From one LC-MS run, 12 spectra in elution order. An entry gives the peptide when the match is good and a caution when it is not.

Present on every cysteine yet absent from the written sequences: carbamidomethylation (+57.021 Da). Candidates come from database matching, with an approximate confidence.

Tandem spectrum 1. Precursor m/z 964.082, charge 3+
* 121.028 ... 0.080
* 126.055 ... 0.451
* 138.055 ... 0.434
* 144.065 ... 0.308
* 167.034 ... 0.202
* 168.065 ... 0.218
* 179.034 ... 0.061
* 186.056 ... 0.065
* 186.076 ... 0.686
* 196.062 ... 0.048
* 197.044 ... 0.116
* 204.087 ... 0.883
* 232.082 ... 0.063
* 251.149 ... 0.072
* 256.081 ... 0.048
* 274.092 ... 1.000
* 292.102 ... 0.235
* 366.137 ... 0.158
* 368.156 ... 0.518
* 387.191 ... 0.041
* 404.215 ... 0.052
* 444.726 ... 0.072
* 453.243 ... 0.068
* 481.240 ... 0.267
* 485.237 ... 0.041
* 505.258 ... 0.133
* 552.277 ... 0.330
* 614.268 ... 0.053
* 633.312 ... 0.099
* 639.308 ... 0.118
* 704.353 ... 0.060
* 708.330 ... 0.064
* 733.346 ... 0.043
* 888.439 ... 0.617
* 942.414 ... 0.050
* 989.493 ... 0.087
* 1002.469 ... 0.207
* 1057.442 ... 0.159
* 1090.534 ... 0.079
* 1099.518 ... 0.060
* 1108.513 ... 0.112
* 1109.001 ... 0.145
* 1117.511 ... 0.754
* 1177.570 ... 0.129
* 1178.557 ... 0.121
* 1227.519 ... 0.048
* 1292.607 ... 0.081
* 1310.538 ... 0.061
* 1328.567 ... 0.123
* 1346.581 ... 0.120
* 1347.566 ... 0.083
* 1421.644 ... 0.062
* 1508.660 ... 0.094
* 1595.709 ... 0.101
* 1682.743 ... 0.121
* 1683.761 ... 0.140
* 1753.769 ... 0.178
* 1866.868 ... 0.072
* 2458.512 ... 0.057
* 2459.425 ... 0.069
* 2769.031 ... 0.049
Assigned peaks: ox HexNAc fragment (138.055) | ox HexNAc fragment (144.065) | ox HexNAc-2H2O (168.065) | ox HexNAc-H2O (186.076) | ox HexNAc (204.087) | internal HL (251.149) | ox NeuAc-H2O (274.092) | ox NeuAc (292.102) | ox HexHexNAc (366.137) | b3 (368.156) | y3-NH3 (387.191) | y3 (404.215) | y8^2+ (444.726) | a4 (453.243) | b4 (481.240) | internal PSAQT (485.237) | y4 (505.258) | b5 (552.277) | b12-H2O^2+ (614.268) | y5 (633.312) | b6 (639.308) | y6 (704.353) | b7-H2O (708.330) | y8 (888.439) | b9 (942.414) | y9 (989.493) | y19^2+ (1002.469) | b10 (1057.442) | y10 (1090.534) | Y0^2+ (1117.511) | y11 (1177.570) | b12-H2O (1227.519) | y12 (1292.607) | b13-H2O (1328.567) | b13 (1346.581) | y13 (1421.644) | y14 (1508.660) | y15 (1595.709) | y16 (1682.743) | y17 (1753.769) | y18 (1866.868)
Best match: TEHLASSSEDSTTPSAQTQEK with O-linked sugar of composition HexNAc1Hex1NeuAc1 (+656.228 Da) (unlocalised)
Chance of being right: 90%
Next best: none

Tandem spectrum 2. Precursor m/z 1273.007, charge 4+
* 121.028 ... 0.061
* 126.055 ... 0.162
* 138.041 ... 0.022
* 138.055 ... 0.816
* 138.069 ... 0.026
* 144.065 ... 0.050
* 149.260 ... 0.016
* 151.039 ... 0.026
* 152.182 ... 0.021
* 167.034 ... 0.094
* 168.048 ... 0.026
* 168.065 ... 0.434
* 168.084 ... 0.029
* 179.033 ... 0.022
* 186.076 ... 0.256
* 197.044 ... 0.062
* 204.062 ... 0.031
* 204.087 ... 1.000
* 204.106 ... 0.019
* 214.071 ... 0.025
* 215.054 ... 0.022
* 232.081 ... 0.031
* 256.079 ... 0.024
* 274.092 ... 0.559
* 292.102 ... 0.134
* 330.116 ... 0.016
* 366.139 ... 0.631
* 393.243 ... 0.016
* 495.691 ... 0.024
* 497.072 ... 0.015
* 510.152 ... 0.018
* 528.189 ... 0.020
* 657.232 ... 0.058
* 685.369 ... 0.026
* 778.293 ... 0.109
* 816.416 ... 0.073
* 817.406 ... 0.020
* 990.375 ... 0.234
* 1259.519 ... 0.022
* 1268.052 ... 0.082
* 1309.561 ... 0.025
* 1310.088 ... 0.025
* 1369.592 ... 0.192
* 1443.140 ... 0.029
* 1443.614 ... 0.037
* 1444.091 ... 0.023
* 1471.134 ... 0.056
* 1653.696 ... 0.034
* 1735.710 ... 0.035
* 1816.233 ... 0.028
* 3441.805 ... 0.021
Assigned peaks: no ion series assigned
Best match: unidentified

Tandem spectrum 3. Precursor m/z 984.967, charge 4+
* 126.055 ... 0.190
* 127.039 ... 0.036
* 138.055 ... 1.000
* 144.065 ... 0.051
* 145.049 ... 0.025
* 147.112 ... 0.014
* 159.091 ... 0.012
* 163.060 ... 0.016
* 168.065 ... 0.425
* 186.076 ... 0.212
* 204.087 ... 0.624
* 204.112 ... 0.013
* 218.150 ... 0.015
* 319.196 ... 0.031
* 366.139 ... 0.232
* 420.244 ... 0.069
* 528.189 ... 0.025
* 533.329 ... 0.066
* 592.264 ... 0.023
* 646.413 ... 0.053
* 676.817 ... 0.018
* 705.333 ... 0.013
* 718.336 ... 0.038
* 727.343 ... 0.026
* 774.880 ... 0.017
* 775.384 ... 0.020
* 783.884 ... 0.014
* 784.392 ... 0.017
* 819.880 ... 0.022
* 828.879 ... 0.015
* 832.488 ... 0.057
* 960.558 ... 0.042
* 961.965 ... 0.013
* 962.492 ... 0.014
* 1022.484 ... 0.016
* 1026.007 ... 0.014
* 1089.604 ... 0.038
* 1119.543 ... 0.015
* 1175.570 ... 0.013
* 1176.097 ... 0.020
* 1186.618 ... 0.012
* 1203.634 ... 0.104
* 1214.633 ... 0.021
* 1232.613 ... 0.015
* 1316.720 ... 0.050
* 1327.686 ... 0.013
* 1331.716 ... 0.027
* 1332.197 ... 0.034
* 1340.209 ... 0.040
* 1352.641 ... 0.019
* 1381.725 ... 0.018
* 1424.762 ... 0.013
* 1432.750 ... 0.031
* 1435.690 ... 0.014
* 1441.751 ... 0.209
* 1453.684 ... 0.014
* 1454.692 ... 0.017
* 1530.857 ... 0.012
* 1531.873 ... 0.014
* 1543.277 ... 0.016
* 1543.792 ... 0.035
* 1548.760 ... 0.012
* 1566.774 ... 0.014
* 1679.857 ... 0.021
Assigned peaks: ox HexNAc fragment (138.055) | ox HexNAc fragment (144.065) | y1 (147.112) | immonium W (159.091) | ox HexNAc-2H2O (168.065) | ox HexNAc-H2O (186.076) | ox HexNAc (204.087) | y2 (218.150) | y3 (319.196) | ox HexHexNAc (366.139) | y4 (420.244) | ox Hex2HexNAc (528.189) | y5 (533.329) | b5 (592.264) | y6 (646.413) | y7 (832.488) | y8 (960.558) | y9 (1089.604) | y10-NH3 (1186.618) | y10 (1203.634) | y11 (1316.720) | Y0^2+ (1340.209) | Y1^2+ (1441.751) | y13 (1530.857) | y13 M+1 (1531.873) | Y2^2+ (1543.277) | Y2^2+ M+1 (1543.792)
Best match: MVSHHN[+1257.4494]LTTGATLINEQWLLTTAK
Chance of being right: 90%
Next best: none
Chemical formula: C166H270N36O71S | Theoretical neutral mass: 3935.8344 Da | Matched intensity: 80% | Backbone bonds with an ion: 13 of 23 | Order not shown by the fragments: M1-H5, N6-A11, T12-L13

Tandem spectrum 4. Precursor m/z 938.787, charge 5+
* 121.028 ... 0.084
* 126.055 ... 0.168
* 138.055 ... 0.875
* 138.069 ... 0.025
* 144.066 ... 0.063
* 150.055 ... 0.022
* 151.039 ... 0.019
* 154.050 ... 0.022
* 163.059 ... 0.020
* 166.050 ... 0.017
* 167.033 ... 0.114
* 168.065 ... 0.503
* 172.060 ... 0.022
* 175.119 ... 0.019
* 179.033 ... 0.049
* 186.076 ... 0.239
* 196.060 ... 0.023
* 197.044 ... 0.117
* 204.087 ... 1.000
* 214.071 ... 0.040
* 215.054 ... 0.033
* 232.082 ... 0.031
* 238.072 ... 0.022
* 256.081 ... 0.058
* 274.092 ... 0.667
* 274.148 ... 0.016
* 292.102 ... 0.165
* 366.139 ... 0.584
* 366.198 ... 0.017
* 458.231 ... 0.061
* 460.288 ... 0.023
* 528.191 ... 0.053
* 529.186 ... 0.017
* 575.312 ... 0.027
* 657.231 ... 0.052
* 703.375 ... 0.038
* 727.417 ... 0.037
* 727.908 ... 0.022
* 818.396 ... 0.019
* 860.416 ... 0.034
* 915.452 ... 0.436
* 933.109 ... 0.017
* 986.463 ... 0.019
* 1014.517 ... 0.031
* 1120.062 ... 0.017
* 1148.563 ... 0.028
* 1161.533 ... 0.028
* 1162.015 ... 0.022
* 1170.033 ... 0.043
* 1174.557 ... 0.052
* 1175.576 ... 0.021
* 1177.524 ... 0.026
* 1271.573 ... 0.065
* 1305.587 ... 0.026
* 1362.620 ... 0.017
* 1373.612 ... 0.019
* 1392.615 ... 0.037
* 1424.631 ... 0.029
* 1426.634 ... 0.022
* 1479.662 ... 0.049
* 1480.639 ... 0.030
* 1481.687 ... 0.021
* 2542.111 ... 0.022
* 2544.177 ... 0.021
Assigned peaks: ox HexNAc fragment (138.055) | ox HexNAc fragment (144.066) | ox HexNAc-2H2O (168.065) | y1 (175.119) | ox HexNAc-H2O (186.076) | ox HexNAc (204.087) | ox HexHexNAc (366.139) | y8^2+ (458.231) | y4 (460.288) | ox Hex2HexNAc (528.191) | y5 (575.312) | y6 (703.375) | y7 (818.396) | b8 (860.416) | y8 (915.452) | y9 (1014.517) | Y0^2+ (1170.033) | y10 (1174.557) | Y1^2+ (1271.573) | y11 (1305.587) | y12 (1392.615) | b13 (1424.631) | y13 (1479.662) | Y1 (2542.111)
Best match: GLTFQQNASSMCVPDQDTAIR with an N-glycan of about 2351 Da, composition not settled
Chance of being right: 90%
Next best: none

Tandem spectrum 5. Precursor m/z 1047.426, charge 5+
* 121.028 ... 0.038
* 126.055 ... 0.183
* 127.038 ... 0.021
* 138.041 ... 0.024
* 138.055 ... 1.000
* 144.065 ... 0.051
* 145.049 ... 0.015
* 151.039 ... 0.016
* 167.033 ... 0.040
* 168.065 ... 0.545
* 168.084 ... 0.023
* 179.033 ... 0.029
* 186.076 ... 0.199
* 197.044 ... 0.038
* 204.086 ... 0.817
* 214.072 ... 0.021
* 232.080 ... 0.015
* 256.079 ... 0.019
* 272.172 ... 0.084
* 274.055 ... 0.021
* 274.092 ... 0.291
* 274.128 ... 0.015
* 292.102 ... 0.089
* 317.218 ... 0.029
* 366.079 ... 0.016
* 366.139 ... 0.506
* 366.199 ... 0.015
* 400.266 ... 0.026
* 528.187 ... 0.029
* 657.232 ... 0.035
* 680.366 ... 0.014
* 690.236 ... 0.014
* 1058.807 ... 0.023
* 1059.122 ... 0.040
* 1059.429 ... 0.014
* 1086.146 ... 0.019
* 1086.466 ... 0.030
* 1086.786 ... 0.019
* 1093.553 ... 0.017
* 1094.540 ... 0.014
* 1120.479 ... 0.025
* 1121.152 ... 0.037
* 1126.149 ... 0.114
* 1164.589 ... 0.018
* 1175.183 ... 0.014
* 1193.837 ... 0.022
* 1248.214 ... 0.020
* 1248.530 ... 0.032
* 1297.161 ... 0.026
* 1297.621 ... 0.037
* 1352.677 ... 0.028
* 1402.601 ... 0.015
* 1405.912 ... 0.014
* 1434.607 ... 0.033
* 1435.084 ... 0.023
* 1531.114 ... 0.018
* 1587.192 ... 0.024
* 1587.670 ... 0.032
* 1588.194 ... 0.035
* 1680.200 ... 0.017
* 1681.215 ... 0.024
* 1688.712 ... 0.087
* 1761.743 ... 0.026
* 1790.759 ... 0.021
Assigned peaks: no ion series assigned
Best match: none found

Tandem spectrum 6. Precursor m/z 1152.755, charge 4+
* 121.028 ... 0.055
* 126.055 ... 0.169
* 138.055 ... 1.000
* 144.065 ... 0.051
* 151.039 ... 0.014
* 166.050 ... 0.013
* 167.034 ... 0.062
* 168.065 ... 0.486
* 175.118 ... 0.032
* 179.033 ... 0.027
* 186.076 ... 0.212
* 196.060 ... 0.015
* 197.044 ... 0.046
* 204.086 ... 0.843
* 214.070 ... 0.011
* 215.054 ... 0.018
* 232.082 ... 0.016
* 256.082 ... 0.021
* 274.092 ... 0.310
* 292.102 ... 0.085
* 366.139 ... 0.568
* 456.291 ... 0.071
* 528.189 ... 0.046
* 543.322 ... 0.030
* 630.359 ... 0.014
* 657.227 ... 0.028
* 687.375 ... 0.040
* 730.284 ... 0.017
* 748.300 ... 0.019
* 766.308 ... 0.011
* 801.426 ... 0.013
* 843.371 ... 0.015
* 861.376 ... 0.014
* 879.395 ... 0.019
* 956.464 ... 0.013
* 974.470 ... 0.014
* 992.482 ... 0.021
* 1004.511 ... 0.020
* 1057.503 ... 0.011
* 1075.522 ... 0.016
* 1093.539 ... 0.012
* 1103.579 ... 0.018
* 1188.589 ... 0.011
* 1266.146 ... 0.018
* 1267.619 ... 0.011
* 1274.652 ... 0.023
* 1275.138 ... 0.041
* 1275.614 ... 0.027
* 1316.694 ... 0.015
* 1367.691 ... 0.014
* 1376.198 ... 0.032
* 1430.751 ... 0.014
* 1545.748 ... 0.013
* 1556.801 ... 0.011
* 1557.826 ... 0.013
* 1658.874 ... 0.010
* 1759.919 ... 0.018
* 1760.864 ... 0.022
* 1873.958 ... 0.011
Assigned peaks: ox HexNAc fragment (138.055) | ox HexNAc fragment (144.065) | ox HexNAc-2H2O (168.065) | y1 (175.118) | ox HexNAc-H2O (186.076) | ox HexNAc (204.086) | ox NeuAc-H2O (274.092) | ox NeuAc (292.102) | ox HexHexNAc (366.139) | y4 (456.291) | ox Hex2HexNAc (528.189) | y5 (543.322) | y6 (630.359) | ox HexHexNAcNeuAc (657.227) | y7 (687.375) | b8-H2O (748.300) | b8 (766.308) | y8 (801.426) | b9-H2O (861.376) | b9 (879.395) | b10-H2O (974.470) | b10 (992.482) | b11-H2O (1075.522) | b11 (1093.539) | b12-H2O (1188.589) | Y0^2+ (1274.652) | Y1^2+ (1376.198) | y15 (1556.801)
Best match: GCSSSTSVLLTLDNNVVNGSSPAIR plus an N-glycan near 2060 Da; its composition is open
Chance of being right: 90%
Next best: none

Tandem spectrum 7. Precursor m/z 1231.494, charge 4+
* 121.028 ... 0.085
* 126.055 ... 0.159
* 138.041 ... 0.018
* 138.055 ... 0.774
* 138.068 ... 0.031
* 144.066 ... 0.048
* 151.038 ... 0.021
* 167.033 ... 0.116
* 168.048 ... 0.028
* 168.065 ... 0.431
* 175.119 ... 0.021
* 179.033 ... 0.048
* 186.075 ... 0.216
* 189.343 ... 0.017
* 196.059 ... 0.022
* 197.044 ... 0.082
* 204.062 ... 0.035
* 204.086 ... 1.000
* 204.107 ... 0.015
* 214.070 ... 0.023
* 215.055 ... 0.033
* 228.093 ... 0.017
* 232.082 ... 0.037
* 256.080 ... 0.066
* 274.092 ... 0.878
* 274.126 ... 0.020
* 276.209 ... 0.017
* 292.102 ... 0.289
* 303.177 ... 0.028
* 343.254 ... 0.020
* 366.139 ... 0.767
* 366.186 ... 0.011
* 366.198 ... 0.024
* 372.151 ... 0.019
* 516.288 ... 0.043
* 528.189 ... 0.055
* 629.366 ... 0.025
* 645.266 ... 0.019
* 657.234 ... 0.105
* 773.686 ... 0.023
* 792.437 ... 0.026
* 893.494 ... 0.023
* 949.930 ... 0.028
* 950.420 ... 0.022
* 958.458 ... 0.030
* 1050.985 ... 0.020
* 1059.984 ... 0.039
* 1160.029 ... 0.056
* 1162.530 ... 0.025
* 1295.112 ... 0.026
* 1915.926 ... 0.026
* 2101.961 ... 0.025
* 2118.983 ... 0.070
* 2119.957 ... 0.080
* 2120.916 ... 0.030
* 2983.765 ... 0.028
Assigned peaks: ox HexNAc fragment (138.055) | ox HexNAc fragment (144.066) | ox HexNAc-2H2O (168.065) | y1 (175.119) | ox HexNAc-H2O (186.075) | ox HexNAc (204.086) | ox NeuAc-H2O (274.092) | ox NeuAc (292.102) | y2 (303.177) | ox HexHexNAc (366.139) | b3 (372.151) | y4 (516.288) | ox Hex2HexNAc (528.189) | b5 (645.266) | ox HexHexNAcNeuAc (657.234) | y6 (792.437) | Y0^2+ (958.458) | Y1^2+ (1059.984) | Y1 (2118.983)
Best match: QDQCIYNTTYLNVQR, glycosylated (about 3007 Da of glycan, composition uncertain)
Chance of being right: 90%
Next best: none

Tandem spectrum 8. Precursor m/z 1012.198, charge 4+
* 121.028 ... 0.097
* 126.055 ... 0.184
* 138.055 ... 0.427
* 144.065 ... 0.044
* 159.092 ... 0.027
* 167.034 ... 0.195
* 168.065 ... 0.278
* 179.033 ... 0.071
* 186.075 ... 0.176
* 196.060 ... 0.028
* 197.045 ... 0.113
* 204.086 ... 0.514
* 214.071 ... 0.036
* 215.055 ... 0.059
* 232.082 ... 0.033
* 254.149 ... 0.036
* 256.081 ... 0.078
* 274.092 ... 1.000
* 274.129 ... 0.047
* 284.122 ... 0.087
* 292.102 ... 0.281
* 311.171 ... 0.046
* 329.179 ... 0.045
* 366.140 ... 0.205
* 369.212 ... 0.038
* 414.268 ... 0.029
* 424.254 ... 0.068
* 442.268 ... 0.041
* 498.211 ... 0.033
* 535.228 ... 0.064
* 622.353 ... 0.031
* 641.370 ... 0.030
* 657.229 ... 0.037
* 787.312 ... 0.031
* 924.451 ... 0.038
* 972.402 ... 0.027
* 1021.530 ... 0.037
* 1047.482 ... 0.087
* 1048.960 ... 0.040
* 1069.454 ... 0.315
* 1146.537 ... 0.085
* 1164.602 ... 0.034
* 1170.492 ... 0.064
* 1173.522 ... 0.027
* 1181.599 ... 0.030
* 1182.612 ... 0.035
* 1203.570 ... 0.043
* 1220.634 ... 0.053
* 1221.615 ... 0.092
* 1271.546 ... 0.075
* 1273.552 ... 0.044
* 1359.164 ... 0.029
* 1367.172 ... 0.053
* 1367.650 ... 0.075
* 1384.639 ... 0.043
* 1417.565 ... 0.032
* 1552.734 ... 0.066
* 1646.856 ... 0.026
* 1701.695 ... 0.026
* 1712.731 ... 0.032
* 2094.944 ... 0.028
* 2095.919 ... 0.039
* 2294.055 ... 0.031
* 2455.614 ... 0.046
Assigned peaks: ox HexNAc fragment (138.055) | ox HexNAc fragment (144.065) | ox HexNAc-2H2O (168.065) | ox HexNAc-H2O (186.075) | ox HexNAc (204.086) | internal PGV (254.149) | ox NeuAc-H2O (274.092) | ox NeuAc (292.102) | b4-H2O (311.171) | b4 (329.179) | ox HexHexNAc (366.140) | internal ASLP (369.212) | a5 (414.268) | b5-H2O (424.254) | b5 (442.268) | y3 (498.211) | y9^2+ (535.228) | b7-H2O (622.353) | ox HexHexNAcNeuAc (657.229) | y6 (787.312) | y8 (972.402) | y19^2+ (1047.482) | y9 (1069.454) | y21^2+ (1146.537) | y10 (1170.492) | b12 (1181.599) | b12 M+1 (1182.612) | y11 (1271.546) | Y0^2+ (1367.172) | y12 (1384.639) | y14 (1552.734) | b17-H2O (1646.856) | y15 (1712.731)
Best match: GIASLPTPGVQCPALTTPGQGTMYCR with O-linked sugar of composition HexNAc2Hex2NeuAc2 (+1312.455 Da) (unlocalised)
Chance of being right: 90%
Next best: none

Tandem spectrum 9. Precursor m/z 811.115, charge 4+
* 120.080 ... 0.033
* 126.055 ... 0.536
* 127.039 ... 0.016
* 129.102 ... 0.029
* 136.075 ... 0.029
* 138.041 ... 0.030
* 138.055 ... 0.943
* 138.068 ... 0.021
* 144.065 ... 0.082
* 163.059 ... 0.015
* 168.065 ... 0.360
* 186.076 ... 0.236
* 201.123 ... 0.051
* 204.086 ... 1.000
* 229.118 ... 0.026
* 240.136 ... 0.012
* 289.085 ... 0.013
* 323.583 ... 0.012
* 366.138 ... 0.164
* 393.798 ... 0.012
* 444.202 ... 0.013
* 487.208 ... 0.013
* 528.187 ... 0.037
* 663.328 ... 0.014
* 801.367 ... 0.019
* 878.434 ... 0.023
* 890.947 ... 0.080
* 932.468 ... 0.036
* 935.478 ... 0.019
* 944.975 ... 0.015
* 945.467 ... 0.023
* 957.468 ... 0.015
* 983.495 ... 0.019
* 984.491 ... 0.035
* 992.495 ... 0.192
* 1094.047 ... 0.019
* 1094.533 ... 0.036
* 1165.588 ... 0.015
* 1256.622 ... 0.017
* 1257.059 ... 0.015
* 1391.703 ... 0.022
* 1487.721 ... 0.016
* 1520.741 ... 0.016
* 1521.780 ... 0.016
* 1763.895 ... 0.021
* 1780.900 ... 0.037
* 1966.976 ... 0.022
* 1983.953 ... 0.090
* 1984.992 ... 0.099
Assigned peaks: y1-H2O (129.102) | ox HexNAc fragment (138.055) | ox HexNAc fragment (144.065) | ox HexNAc-2H2O (168.065) | ox HexNAc-H2O (186.076) | a2 (201.123) | ox HexNAc (204.086) | b2 (229.118) | ox HexHexNAc (366.138) | b4 (444.202) | ox Hex2HexNAc (528.187) | b7 (801.367) | Y0^2+ (890.947) | Y1^2+ (992.495) | Y2^2+ (1094.047) | b12 (1391.703) | b13 (1520.741) | Y0 (1780.900) | Y1 (1983.953)
Best match: DLQSLEDILHQVEN[+1460.5288]K
Chance of being right: 90%
Next best: none
Chemical formula: C132H217N25O68 | Theoretical neutral mass: 3240.4291 Da | Matched intensity: 74% | Backbone bonds with an ion: 5 of 14 | Source protein: Fibrinogen gamma chain (FGG, P02679) | Residues: 65-79 | Order not shown by the fragments: D1-L2, Q3-S4, L5-D7, I8-V12, N14-K15

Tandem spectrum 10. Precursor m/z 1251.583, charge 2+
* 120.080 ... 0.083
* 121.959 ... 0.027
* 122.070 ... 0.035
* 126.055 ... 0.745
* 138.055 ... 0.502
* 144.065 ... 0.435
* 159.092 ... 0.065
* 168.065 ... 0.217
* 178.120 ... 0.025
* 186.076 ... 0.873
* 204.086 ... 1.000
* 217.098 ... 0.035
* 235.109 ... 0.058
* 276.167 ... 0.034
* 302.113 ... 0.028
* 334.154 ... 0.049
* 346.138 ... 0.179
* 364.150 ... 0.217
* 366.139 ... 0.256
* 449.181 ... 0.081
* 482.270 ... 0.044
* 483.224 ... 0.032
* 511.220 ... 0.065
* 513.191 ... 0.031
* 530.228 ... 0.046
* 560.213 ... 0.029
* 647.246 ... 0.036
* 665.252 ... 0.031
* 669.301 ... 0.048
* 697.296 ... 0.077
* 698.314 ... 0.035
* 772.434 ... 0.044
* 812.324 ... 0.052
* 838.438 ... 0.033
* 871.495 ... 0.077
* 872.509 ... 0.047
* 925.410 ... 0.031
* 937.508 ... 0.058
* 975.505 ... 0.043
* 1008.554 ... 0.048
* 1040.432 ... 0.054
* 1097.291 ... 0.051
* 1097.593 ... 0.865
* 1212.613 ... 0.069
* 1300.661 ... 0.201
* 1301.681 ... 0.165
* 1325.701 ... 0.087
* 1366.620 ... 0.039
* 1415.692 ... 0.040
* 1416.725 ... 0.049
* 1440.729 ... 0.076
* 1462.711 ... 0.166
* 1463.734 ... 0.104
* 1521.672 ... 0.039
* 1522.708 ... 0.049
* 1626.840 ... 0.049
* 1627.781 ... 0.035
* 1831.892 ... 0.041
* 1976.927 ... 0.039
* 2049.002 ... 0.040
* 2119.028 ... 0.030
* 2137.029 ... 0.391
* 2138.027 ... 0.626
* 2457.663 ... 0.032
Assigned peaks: immonium F (120.080) | ox HexNAc fragment (138.055) | ox HexNAc fragment (144.065) | immonium W (159.092) | ox HexNAc-2H2O (168.065) | ox HexNAc-H2O (186.076) | ox HexNAc (204.086) | b2-H2O (217.098) | b2 (235.109) | internal WD (302.113) | internal FW (334.154) | b3-H2O (346.138) | b3 (364.150) | ox HexHexNAc (366.139) | internal FWD (449.181) | internal PEVR (482.270) | a4 (483.224) | b4 (511.220) | a5 (669.301) | b5 (697.296) | y8 (772.434) | b6 (812.324) | y9 (871.495) | b7 (925.410) | b8 (1040.432) | y11 (1097.593) | y12 (1212.613) | y13 (1325.701) | y14 (1440.729) | b12 (1521.672) | b17 (1976.927) | Y0 (2137.029) | Y0 M+1 (2138.027)
Best match: FSEFWDLDPEVRPTSAVAA plus O-linked sugar of composition HexNAc1Hex1 (+365.132 Da), site not determined
Chance of being right: 90%
Next best: none

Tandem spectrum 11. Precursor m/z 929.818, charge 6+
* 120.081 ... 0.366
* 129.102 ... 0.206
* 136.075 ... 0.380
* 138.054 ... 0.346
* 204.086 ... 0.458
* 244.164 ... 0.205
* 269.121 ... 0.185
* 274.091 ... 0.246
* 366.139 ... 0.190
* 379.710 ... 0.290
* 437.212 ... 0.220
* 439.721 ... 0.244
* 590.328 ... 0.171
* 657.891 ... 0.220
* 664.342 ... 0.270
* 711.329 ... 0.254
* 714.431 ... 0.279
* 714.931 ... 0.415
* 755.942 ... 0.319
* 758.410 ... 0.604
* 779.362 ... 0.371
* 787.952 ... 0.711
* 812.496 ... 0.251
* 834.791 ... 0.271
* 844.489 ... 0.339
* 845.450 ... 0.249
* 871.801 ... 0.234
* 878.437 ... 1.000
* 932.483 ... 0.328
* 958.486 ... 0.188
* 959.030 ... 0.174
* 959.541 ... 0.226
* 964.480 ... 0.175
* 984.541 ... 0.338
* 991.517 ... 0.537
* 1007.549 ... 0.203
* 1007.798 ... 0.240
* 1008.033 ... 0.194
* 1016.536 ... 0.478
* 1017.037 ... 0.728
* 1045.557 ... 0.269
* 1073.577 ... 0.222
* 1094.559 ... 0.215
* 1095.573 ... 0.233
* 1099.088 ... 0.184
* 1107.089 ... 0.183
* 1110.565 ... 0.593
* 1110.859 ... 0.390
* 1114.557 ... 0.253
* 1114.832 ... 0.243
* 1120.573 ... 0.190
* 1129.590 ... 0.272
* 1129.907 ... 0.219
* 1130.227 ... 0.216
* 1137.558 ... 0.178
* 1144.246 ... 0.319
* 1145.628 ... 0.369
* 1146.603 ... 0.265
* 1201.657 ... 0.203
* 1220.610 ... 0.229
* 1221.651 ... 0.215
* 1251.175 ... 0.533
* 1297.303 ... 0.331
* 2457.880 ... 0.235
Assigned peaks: no ion series assigned
Best match: unidentified

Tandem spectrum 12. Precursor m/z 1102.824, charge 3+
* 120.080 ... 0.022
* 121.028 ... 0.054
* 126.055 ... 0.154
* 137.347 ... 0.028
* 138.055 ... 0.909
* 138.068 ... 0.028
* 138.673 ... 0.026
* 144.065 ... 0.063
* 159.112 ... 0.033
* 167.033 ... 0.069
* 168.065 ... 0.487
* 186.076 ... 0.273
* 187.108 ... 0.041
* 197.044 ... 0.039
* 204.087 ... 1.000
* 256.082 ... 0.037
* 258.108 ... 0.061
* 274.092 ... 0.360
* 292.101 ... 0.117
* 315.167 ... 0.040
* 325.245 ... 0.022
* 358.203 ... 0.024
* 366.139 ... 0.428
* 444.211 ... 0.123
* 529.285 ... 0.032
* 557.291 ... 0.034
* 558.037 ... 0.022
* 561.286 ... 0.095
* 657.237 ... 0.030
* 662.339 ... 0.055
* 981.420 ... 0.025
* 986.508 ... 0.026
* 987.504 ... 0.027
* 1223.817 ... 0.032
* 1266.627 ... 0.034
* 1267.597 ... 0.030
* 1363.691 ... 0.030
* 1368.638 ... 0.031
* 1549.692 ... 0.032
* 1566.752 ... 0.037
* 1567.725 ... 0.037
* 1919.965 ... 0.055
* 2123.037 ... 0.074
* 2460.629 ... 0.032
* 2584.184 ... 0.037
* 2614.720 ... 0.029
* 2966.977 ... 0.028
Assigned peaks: immonium F (120.080) | ox HexNAc fragment (138.055) | ox HexNAc fragment (144.065) | a2 (159.112) | ox HexNAc-2H2O (168.065) | ox HexNAc-H2O (186.076) | b2 (187.108) | ox HexNAc (204.087) | internal QE (258.108) | ox NeuAc-H2O (274.092) | ox NeuAc (292.101) | b3 (315.167) | y3 (358.203) | ox HexHexNAc (366.139) | b4 (444.211) | b5 (557.291) | ox HexHexNAcNeuAc (657.237) | b9-H2O (986.508) | b9-H2O M+1 (987.504) | y11 (1363.691) | Y0 (1919.965) | Y1 (2123.037)
Best match: SVQEIQATFFYFTPN[+1386.4920]K
Chance of being right: 90%
Next best: none
Chemical formula: C144H216N24O64 | Theoretical neutral mass: 3305.4385 Da | Matched intensity: 80% | Backbone bonds with an ion: 5 of 15 | Order not shown by the fragments: S1-V2, Q6-T13, P14-K16

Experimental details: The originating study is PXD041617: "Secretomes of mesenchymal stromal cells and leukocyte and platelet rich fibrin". Sample: Homo sapiens. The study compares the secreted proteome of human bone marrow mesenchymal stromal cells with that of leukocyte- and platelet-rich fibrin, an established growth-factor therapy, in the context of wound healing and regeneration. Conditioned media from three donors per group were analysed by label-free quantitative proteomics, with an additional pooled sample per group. The sample: material: L-PRF conditioned medium; extract: conditioned medium, 3 kDa ultrafiltration. Protein digestion was performed with trypsin. The instrument in this experiment was LTQ Orbitrap Elite; ions were fragmented by HCD.